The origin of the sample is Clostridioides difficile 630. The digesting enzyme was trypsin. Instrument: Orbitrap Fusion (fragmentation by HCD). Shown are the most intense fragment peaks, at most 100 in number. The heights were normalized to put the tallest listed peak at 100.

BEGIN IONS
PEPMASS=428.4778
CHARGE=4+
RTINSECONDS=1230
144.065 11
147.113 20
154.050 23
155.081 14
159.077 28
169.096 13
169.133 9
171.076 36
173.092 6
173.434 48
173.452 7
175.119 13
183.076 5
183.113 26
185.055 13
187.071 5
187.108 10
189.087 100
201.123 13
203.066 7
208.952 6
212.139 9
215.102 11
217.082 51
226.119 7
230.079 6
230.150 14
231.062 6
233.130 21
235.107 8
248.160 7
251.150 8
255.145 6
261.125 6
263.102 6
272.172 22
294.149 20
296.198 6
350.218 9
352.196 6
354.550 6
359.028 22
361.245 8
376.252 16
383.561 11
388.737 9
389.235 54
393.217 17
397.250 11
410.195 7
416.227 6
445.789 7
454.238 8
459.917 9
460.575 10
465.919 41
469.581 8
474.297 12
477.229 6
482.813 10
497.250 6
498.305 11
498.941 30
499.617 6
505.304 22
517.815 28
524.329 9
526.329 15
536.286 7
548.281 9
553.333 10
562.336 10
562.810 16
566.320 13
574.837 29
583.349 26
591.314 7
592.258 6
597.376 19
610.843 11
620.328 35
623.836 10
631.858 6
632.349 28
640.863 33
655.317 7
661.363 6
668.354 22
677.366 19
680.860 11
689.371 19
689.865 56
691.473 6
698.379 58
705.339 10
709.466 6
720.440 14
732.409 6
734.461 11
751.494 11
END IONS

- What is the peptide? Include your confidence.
  SEVDDNSGRPLLRPR
Match probability: 0.99

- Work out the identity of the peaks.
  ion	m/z
a2	189.087
y12++	698.379
y12-NH3++	689.865
y10+++	389.235
b2	217.082
y12+++	465.919
y11++	640.863
y13+++	498.941
y10-NH3++	574.837
y9-NH3++	517.815
y11-NH3++	632.349
y10++	583.349
y2	272.172
y12-H2O++	689.371
y6++	376.252
y9++	526.329
y1	175.119
y8-NH3++	474.297
y6	751.494
VD internal	215.102
y6-NH3	734.461
y8++	482.813
VD-CO internal	187.108
y4-NH3	524.329
y7-NH3++	445.789
DD-CO internal	203.066
DN internal	230.079
DD internal	231.062
y11-H2O++	631.858
y2-NH3	255.145

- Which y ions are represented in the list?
  y1, y2, y6, y8, y9, y10, y11, y12 and y13.

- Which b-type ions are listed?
  b2.